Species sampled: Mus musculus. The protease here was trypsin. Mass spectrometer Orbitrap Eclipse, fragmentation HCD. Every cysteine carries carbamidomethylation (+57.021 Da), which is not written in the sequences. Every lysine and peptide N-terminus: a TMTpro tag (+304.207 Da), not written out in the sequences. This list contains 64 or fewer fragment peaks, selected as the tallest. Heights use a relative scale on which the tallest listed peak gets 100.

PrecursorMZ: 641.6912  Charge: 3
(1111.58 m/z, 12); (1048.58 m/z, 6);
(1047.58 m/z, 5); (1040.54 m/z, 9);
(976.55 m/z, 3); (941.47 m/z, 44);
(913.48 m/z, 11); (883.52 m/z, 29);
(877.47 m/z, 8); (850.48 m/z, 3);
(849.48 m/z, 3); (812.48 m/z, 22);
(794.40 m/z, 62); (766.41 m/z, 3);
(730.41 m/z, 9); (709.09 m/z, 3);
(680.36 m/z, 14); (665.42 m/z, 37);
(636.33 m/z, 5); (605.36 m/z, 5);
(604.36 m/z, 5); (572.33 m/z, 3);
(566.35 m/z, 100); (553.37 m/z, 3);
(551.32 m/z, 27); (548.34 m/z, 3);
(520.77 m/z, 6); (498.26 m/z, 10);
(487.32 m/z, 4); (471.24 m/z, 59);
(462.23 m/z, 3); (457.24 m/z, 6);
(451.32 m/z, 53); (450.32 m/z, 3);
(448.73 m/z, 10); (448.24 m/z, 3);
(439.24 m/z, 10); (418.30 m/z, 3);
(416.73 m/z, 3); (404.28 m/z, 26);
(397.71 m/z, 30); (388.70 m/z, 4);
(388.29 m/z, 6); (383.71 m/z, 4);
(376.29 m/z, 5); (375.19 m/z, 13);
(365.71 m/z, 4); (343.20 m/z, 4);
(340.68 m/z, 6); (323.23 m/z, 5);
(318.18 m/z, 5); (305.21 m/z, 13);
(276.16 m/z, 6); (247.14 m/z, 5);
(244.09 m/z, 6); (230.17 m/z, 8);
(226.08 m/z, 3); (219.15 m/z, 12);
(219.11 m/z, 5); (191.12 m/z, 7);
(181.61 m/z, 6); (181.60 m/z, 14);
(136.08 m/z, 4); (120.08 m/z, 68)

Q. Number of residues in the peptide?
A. It has 11 residues.

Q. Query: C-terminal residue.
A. Residue: lysine (K).

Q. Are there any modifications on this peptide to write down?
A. Yes. Modification list: oxidation on M2.

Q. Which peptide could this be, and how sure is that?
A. VM(ox)ENFVAFVDK (confidence 0.99)

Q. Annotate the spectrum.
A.
451.32	y1
566.35	y2
665.42	y3
812.48	y4
883.52	y5
404.28	b1
551.32	b2
680.36	b3
794.40	b4
941.47	b5
1040.54	b6
1111.58	b7
548.34	y2-H2O
487.32	b2-CH4SO
730.41	b4-CH4SO
877.47	b5-CH4SO
976.55	b6-CH4SO
1047.58	b7-CH4SO
376.29	a1
766.41	a4
913.48	a5
191.12	internal AF-CO
219.11	internal AF
219.15	internal FV-CO
226.08	internal EN-H2O
244.09	internal EN
247.14	internal FV
318.18	internal FVA
120.08	Imm-F
305.21	intact tag
1048.58	b7-CH4SO iso1